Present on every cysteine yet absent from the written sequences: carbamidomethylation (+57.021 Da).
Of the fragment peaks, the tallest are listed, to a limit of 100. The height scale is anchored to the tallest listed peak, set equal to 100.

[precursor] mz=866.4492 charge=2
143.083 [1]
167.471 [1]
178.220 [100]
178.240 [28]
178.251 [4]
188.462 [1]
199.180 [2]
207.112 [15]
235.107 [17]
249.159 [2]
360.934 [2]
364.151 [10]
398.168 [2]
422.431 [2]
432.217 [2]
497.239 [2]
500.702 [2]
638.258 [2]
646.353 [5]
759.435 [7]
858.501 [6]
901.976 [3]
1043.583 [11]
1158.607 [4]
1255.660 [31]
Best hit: SFELPDGQVITIGAER
Assignment confidence: confident
Formula: C76H122N20O26 | Theoretical neutral mass: 1730.8839 Da | Precursor mass error: -0.0 ppm | Matched intensity: 43% | Order taken from the database: S1-F2, G7-Q8, T11-I12, G13-R16
Peaks accounted for:
- y12, 1255.66
- b2, 235.11
- a2, 207.11
- y10, 1043.58
- b3, 364.15
- y7, 759.44
- y8, 858.50
- y6, 646.35
- y11, 1158.61
- internal-PDGQV, 497.24
- internal-PDGQ, 398.17
- y4, 432.22

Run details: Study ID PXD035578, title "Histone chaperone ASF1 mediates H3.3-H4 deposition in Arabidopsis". Sample: Arabidopsis thaliana. Sample conditions: strain: Col-0; method: IP-MS, 140 min gradient, Orbitrap. The protein sample was treated with trypsin for digestion. For these spectra the fragmentation method was HCD.